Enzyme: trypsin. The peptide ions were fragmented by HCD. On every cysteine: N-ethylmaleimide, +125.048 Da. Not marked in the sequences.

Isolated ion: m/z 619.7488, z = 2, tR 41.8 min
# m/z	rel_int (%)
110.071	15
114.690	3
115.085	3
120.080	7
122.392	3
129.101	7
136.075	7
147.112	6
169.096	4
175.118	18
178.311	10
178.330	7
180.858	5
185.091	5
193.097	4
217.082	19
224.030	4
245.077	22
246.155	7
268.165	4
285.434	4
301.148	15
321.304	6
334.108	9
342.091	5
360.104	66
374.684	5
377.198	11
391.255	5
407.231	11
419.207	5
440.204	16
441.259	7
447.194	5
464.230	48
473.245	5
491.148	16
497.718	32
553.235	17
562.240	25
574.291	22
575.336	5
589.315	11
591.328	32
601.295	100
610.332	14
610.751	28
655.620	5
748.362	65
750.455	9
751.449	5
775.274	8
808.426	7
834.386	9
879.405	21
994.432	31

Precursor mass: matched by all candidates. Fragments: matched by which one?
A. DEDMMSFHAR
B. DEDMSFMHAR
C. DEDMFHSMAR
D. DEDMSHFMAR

C, sequence DEDMFHSMAR.

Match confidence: very high
Assignments: 175.118 (y1); 246.155 (y2); 377.198 (y3); 464.230 (y4); 601.295 (y5); 301.148 (y5^2); 748.362 (y6); 374.684 (y6^2); 879.405 (y7); 440.204 (y7^2); 994.432 (y8); 497.718 (y8^2); 562.240 (y9^2); 245.077 (b2); 360.104 (b3); 491.148 (b4); 775.274 (b6); 553.235 (y9-H2O^2); 342.091 (b3-H2O); 217.082 (a2); 610.751 (p-H2O^2); 110.071 (H immonium); 120.080 (F immonium)